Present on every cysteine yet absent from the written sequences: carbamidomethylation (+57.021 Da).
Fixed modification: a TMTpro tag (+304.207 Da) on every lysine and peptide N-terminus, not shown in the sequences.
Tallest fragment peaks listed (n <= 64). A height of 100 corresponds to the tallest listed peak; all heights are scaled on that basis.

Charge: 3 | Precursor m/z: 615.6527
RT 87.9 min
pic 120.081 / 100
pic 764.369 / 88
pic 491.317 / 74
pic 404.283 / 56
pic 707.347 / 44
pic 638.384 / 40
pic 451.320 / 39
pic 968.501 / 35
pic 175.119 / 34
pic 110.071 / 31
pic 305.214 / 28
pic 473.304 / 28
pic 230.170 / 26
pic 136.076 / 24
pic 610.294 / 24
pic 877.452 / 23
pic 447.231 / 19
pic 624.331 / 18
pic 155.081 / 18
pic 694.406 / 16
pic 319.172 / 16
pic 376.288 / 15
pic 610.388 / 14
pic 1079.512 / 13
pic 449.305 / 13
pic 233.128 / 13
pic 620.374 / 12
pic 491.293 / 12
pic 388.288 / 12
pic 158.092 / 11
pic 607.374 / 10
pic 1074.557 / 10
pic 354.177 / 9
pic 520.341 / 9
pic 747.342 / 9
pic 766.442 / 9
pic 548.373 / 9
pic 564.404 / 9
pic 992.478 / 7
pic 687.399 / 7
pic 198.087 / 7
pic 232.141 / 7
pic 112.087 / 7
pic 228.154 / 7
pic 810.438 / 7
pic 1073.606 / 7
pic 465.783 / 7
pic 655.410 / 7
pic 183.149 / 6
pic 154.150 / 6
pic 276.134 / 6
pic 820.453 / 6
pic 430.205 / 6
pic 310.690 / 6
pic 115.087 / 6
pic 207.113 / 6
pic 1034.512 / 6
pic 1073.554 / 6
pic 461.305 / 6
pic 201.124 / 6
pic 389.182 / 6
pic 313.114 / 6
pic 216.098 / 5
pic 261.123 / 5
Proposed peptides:
#1 VSFQSDIGPYQSGR - 99%
Mods: only the fixed ones
Formula: C75[13C]7H126N20[15N]2O26
Theoretical neutral mass: 1843.9389 Da
Precursor error: -1.4 ppm
Backbone bonds with an ion: 13 of 13
Source protein: Secreted frizzled-related protein 1 (SFRP1, Q8N474)
Protein's organism: Homo sapiens
Stretches of unproven order: none
Fragment ions: Imm-R-NH3 112.087, Imm-F 120.081, Imm-Y 136.076, internal-GP 155.081, y(1)-NH3 158.092, y(1) 175.119, internal-QS-H2O 198.087, internal-QS 216.098, y(2) 232.141, internal-PY-CO 233.128, internal-PY 261.123, internal-FQ 276.134, cleaved tag 305.214, y(3) 319.172, y(6)++ 354.177, a(1) 376.288, internal-PYQ 389.182, b(1) 404.283, y(4)-NH3 430.205, y(4) 447.231, b(2)-H2O 473.304, b(2) 491.317, y(5) 610.294, a(3) 610.388, b(3)-H2O 620.374, b(3) 638.384, y(6) 707.347, y(7)-NH3 747.342, y(7) 764.369, b(4) 766.442, y(8) 877.452, b(6) 968.501, y(9) 992.478, y(10) 1079.512

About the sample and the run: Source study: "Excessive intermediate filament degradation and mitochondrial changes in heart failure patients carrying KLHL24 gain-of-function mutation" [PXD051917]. The sample was prepared from Homo sapiens. Digestion protease: trypsin. The instrument was Orbitrap Exploris 480, and the fragmentation method was HCD.